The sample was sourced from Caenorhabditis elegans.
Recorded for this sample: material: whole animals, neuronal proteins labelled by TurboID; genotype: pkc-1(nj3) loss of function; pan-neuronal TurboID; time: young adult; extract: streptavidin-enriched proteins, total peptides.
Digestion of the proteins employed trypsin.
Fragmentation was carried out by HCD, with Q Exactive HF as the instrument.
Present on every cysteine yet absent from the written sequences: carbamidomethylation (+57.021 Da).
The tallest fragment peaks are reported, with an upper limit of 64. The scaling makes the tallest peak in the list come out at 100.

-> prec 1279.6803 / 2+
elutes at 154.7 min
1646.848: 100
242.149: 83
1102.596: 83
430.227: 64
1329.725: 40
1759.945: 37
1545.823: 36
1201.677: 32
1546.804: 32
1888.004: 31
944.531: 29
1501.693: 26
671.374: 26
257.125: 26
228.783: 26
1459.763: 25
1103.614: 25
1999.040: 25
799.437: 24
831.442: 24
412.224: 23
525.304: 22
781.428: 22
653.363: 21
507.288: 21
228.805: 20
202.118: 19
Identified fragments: 831.442 -> y7; 944.531 -> y8; 1102.596 -> y10; 1201.677 -> y11; 1329.725 -> y12; 1545.823 -> y14; 1646.848 -> y15; 1759.945 -> y16; 1888.004 -> y17; 242.149 -> b2; 430.227 -> b4; 671.374 -> b6; 799.437 -> b7; 1999.040 -> y18-NH3; 412.224 -> b4-H2O; 525.304 -> b5-H2O; 653.363 -> b6-H2O; 781.428 -> b7-H2O; 257.125 -> internal QQ
Top hit: IQTSLQQLTSEQVSALEEELLAK
Certainty: very strong
Modified residues: none | Mass error: -1.0 ppm | Bond coverage: 11 of 22 | Protein: Glycine--tRNA ligase (gars-1, Q10039) | Protein's organism: Caenorhabditis elegans | Order not shown by the fragments: I1-Q2, T3-S4, L5-Q6, S10-E11, S14-A15, E17-K23